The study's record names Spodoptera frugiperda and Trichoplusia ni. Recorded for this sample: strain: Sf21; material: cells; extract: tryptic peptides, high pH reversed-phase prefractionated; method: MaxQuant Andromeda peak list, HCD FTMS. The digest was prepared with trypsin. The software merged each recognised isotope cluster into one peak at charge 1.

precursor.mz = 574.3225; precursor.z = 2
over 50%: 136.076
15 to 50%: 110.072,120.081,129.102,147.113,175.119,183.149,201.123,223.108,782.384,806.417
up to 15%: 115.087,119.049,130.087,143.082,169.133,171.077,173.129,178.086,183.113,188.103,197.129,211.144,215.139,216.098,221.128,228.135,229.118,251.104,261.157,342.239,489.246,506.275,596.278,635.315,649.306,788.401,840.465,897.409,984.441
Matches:
1. NTGPYLELIK: low, 60%
Peaks accounted for:
147.113 y1
216.098 b2
129.102 y1-H2O
130.087 y1-NH3
188.103 a2
136.076 Y immonium